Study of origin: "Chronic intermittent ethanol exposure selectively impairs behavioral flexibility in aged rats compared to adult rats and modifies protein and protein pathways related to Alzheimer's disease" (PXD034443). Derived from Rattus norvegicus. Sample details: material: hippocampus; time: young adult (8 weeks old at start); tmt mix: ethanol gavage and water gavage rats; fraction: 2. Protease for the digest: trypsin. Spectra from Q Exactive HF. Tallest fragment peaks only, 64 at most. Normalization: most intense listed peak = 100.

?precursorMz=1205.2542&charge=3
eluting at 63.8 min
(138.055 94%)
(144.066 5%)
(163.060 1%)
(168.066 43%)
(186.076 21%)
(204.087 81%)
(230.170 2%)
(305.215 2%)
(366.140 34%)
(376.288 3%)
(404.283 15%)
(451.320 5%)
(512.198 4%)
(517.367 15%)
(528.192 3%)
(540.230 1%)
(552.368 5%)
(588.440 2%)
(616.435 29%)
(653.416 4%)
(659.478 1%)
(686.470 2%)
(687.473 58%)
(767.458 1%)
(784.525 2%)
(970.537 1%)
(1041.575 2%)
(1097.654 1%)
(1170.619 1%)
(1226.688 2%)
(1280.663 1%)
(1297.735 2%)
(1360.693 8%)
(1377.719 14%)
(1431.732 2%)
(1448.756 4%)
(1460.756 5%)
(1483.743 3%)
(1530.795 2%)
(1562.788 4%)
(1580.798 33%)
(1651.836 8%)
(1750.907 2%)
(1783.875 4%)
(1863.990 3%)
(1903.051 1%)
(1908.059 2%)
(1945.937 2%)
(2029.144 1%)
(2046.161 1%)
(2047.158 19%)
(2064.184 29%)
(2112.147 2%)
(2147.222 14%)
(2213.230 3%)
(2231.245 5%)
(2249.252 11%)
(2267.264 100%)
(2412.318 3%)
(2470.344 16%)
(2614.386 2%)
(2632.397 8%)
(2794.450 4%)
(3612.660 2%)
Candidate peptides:
1. [+304.2071]-VLVAPPSEEANTTK[+304.2071] plus an N-glycan near 1550 Da; its composition is open (90%)
Precursor neutral mass: 3612.741 Da
Peak labels: 451.320 (y1 +K[+304.2071]), 552.368 (y2 +T), 653.416 (y3 +T), 767.458 (y4 +N), 1280.663 (y9), 1377.719 (y10 +P), 1448.756 (y11 +A), 404.283 (b1 +[+304.2071]-V), 517.367 (b2 +L), 616.435 (b3 +V), 687.473 (b4 +A), 784.525 (b5 +P), 1097.654 (b8 +PSE), 1226.688 (b9 +E), 1297.735 (b10 +A), 1360.693 (y10-NH3), 1431.732 (y11-NH3), 1530.795 (y12-NH3), 376.288 (a1), 588.440 (a3), 659.478 (a4), 138.055 (oxonium HexNAc fragment), 144.066 (oxonium HexNAc fragment), 168.066 (oxonium HexNAc-2H2O), 186.076 (oxonium HexNAc-H2O), 204.087 (oxonium HexNAc), 366.140 (oxonium HexHexNAc), 512.198 (oxonium HexHexNAcFuc), 528.192 (oxonium Hex2HexNAc), 2064.184 (Y0), 2267.264 (Y1), 2470.344 (Y2), 2632.397 (Y3), 2794.450 (Y4), 540.230 (internal-PPSEE), 305.215 (intact tag)